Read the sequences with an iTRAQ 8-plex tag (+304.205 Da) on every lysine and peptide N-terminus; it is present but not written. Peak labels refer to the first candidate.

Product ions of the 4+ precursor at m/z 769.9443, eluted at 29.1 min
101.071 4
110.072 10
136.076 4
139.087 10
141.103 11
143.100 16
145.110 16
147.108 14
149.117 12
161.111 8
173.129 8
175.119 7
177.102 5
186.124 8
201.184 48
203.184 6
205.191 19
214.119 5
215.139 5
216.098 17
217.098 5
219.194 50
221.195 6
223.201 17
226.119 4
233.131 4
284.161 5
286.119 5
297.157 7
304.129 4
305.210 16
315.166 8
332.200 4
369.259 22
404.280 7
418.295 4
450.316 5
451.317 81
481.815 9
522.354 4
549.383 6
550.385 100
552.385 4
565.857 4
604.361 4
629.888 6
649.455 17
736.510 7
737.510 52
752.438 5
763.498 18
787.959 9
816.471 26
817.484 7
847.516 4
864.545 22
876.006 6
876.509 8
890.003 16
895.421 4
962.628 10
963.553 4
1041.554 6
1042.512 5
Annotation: [(101.071, "immonium Q"), (186.124, "internal-NV-28"), (214.119, "internal-NV"), (215.139, "internal-IT"), (216.098, "internal-QS"), (226.119, "internal-PQ"), (297.157, "internal-QPA"), (305.210, "tag ion"), (315.166, "internal-TNV"), (369.259, "b1(2+)"), (451.317, "y1"), (481.815, "b3(2+)"), (550.385, "y2"), (565.857, "b5(2+)"), (629.888, "b6(2+)"), (649.455, "y3"), (737.510, "b1"), (752.438, "b9(2+)"), (763.498, "y4"), (787.959, "b10(2+)"), (816.471, "b11(2+)"), (847.516, "y5-17"), (864.545, "y5"), (890.003, "b12(2+)"), (962.628, "b3"), (1041.554, "b15-18(2+)")]
Rank 1: KPQPAQSTGAGFFSSITNVVK
Confidence: 99%
PTMs: only the fixed ones; Formula: C118[13C]21H226N35[15N]3O39; Precursor error: -0.1 ppm; Intensity explained: 57%; Cleavages seen: 13 of 20; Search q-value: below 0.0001; Protein match: Synapsin-1 (A0A3Q1EWT8); Taxon: Acanthochromis polyacanthus; Precursor neutral mass: 3075.748 Da

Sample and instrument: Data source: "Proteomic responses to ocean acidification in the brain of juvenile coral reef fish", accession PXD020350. Sample origin: Acanthochromis polyacanthus. The study examines how elevated CO2 (short-term, long-term developmental and inter-generational exposure) affects the brain proteome of 5-week-old juvenile spiny damselfish whose parents were either behaviourally sensitive or tolerant to elevated CO2. Pools of three brains per treatment and parental phenotype were labelled with iTRAQ 8-plex, giving two experiments (two family lines) each mixing four CO2 treatments for two parental phenotypes. Experimental condition: material: whole brain; time: juvenile, 5 weeks old; extract: protein, tryptic peptides, SCX fractionated; mixed channels: control and elevated CO2 (short-term, long-term, inter-generational) for sensitive and tolerant parental phenotypes. enzyme=trypsin. Instrument used: Q Exactive HF.